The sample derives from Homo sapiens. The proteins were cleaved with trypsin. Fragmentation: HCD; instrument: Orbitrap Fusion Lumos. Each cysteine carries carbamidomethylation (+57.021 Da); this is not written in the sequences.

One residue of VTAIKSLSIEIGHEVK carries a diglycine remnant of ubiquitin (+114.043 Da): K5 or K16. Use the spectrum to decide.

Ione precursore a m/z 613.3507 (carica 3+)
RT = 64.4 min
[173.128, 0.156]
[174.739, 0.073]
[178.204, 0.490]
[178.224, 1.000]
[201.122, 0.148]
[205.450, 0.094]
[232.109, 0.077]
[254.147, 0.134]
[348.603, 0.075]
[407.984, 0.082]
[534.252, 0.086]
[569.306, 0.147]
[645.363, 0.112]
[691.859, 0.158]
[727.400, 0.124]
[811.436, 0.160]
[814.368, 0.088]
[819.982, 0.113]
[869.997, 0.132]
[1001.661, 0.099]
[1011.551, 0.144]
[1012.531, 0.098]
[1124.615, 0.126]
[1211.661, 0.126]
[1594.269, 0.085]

It is on K5, making the peptide VTAIK[GG]SLSIEIGHEVK. Agreement with y5 at 569.306, y7 at 811.436 and y9 at 1011.551 is found for K5 but not for K16.

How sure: 0.99
Identified fragments: 173.128 is a2; 201.122 is b2; 254.147 is b3-H2O; 569.306 is y5; 727.400 is y12++; 811.436 is y7; 869.997 is y15++; 1011.551 is y9; 1124.615 is y10; 1211.661 is y11